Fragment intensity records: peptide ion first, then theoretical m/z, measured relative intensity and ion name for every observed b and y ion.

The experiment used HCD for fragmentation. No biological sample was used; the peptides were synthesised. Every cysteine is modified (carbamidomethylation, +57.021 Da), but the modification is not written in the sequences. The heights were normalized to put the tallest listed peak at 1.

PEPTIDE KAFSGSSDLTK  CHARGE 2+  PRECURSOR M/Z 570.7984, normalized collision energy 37
```text
* 941.457|1.00 (y9+)
* 147.113|0.87 (y1+)
* 794.389|0.53 (y8+)
* 780.352|0.52 (b8+)
* 1012.495|0.51 (y10+)
* 248.160|0.50 (y2+)
* 361.245|0.47 (y3+)
* 707.357|0.39 (y7+)
* 200.139|0.25 (b2+)
* 994.484|0.18 (b10+)
* 893.436|0.17 (b9+)
* 476.271|0.15 (y4+)
```

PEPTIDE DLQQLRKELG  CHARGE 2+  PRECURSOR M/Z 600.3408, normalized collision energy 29
```text
* 506.283|1.00 (b8++)
* 542.827|0.70 (y9++)
* 562.825|0.69 (b9++)
* 843.505|0.43 (y7+)
* 486.285|0.42 (y8++)
* 971.563|0.32 (y8+)
* 602.362|0.28 (y5+)
* 715.446|0.26 (y6+)
* 229.118|0.24 (b2+)
* 357.177|0.17 (b3+)
* 189.123|0.15 (y2+)
* 882.516|0.15 (b7+)
* 1011.558|0.12 (b8+)
* 485.235|0.11 (b4+)
* 754.421|0.10 (b6+)
* 446.261|0.08 (y4+)
* 598.320|0.06 (b5+)
* 422.256|0.05 (y7++)
* 318.166|0.03 (y3+)
```

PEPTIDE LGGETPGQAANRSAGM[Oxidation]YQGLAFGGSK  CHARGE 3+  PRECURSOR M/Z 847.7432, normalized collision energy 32
```text
* 1042.503|1.00 (y21++)
* 348.188|0.48 (y4+)
* 495.256|0.46 (y5+)
* 566.293|0.40 (y6+)
* 736.399|0.32 (y8+)
* 171.113|0.27 (b2+)
* 228.134|0.26 (b3+)
* 901.436|0.25 (y18++)
* 993.976|0.20 (y20++)
* 357.177|0.18 (b4+)
* 865.918|0.15 (y17++)
* 1093.026|0.14 (y22++)
* 458.225|0.13 (b5+)
* 291.166|0.12 (y3+)
* 830.399|0.12 (y16++)
* 1027.521|0.12 (y10+)
* 147.113|0.10 (y1+)
* 234.145|0.10 (y2+)
* 839.386|0.10 (b17++)
* 864.457|0.09 (y9+)
* 1214.569|0.09 (y25++)
* 965.465|0.08 (y19++)
* 679.377|0.08 (y7+)
* 1186.058|0.05 (y24++)
* 1154.542|0.04 (b24++)
* 1174.556|0.03 (y11+)
```

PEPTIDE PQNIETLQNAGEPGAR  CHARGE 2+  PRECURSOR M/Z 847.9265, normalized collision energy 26
```text
* 400.230|1.00 (y4+)
* 226.119|0.52 (b2+)
* 1242.607|0.52 (y12+)
* 899.433|0.46 (y9+)
* 340.162|0.43 (b3+)
* 1113.565|0.43 (y11+)
* 453.246|0.41 (b4+)
* 771.374|0.37 (y8+)
* 586.294|0.30 (y6+)
* 582.288|0.30 (b5+)
* 1469.734|0.26 (y14+)
* 1012.517|0.25 (y10+)
* 657.331|0.18 (y7+)
* 1295.623|0.16 (b12+)
* 796.420|0.12 (b7+)
* 1355.691|0.11 (y13+)
* 683.336|0.11 (b6+)
* 529.273|0.09 (y5+)
* 924.479|0.09 (b8+)
* 175.119|0.08 (y1+)
* 1109.559|0.06 (b10+)
* 1038.521|0.06 (b9+)
* 799.400|0.05 (y15++)
* 303.178|0.02 (y3+)
* 246.156|0.02 (y2+)
* 1166.580|0.01 (b11+)
* 735.371|0.01 (y14++)
```

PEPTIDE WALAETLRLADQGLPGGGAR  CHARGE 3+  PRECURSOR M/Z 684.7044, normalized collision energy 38
```text
* 514.273|1.00 (y6+)
* 897.995|0.83 (y18++)
* 841.453|0.76 (y17++)
* 258.124|0.67 (b2+)
* 812.437|0.55 (y9+)
* 175.119|0.54 (y1+)
* 933.513|0.51 (y19++)
* 684.379|0.48 (y8+)
* 741.413|0.39 (y15++)
* 805.934|0.27 (y16++)
* 417.220|0.21 (y5+)
* 371.208|0.16 (b3+)
* 257.640|0.15 (y6++)
* 1111.585|0.14 (y12+)
* 998.501|0.12 (y11+)
* 927.464|0.08 (y10+)
* 627.357|0.08 (y7+)
* 634.347|0.07 (y13++)
* 571.287|0.07 (b5+)
* 690.889|0.06 (y14++)
* 684.867|0.04 (b12++)
* 360.199|0.04 (y4+)
```

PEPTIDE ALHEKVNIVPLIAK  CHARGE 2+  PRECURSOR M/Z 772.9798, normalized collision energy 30
```text
* 541.371|1.00 (y5+)
* 680.919|0.66 (y12++)
* 1004.589|0.59 (b9+)
* 322.187|0.52 (b3+)
* 451.230|0.41 (b4+)
* 218.150|0.41 (y2+)
* 966.635|0.27 (y9+)
* 607.866|0.26 (b11++)
* 1094.730|0.24 (y10+)
* 867.566|0.24 (y8+)
* 331.234|0.23 (y3+)
* 1223.772|0.21 (y11+)
* 905.520|0.21 (b8+)
* 551.324|0.20 (b10++)
* 678.393|0.19 (b6+)
* 579.325|0.18 (b5+)
* 147.113|0.16 (y1+)
* 640.439|0.15 (y6+)
* 1214.726|0.13 (b11+)
* 502.798|0.12 (b9++)
* 792.436|0.11 (b7+)
* 664.408|0.10 (b12++)
* 1327.810|0.10 (b12+)
* 737.461|0.08 (y13++)
* 453.264|0.06 (b8++)
* 753.523|0.05 (y7+)
* 699.927|0.05 (b13++)
* 612.390|0.05 (y11++)
* 444.318|0.04 (y4+)
* 1398.847|0.03 (b13+)
* 1360.831|0.02 (y12+)
* 185.128|0.02 (b2+)
* 1101.641|0.02 (b10+)
* 547.868|0.02 (y10++)
```